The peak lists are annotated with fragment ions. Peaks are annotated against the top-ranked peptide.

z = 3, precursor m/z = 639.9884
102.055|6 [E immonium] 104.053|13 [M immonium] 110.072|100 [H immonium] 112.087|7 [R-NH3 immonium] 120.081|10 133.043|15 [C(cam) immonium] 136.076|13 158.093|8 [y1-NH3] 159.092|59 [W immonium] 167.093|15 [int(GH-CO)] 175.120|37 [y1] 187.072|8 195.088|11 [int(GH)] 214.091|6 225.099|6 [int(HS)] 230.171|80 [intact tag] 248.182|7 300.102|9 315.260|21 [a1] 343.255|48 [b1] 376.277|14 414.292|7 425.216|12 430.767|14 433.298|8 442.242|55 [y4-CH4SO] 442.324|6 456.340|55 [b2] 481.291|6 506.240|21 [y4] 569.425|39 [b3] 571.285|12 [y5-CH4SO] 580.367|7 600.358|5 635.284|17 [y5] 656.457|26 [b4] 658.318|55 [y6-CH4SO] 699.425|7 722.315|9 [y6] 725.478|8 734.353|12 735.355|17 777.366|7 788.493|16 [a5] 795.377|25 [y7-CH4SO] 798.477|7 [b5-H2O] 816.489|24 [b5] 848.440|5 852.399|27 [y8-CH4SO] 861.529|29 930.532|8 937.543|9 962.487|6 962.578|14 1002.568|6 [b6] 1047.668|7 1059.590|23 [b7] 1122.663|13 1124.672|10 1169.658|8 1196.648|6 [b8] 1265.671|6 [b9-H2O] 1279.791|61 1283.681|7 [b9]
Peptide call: [TMT6plex]-LLISC[Carbamidomethyl]WGHSEPSM[Oxidation]R
ID confidence: very high, 99%
Lower-ranked matches: nothing close
Mods: a TMT 6/10/11-plex tag on the N-terminus, carbamidomethylation on C5 and oxidation on M13
Formula: C80[13C]4H133N22[15N]O24S2
Explained intensity: 71%
Backbone bonds with an ion: 11 of 13
Protein: 5'-3' exonuclease PLD3 (PLD3, Q8IV08)
Species: Homo sapiens
Order taken from the database: P11-M13

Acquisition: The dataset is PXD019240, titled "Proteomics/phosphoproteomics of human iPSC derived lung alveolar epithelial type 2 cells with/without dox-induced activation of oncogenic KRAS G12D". Sample: Homo sapiens. Experimental condition: strain: iPSC line with NKX2-1 GFP and SFTPC tdTomato reporters; material: iPSC-derived alveolar epithelial type 2 cells; genotype: doxycycline-inducible KRAS G12D in AAVS1; extract: whole proteome; tmt mix: doxycycline vs vehicle. The protein sample was treated with trypsin for digestion. These spectra were measured on Q Exactive HF-X. The peak lists were processed by MaxQuant, which moves fragments of known charge to their 1+ m/z.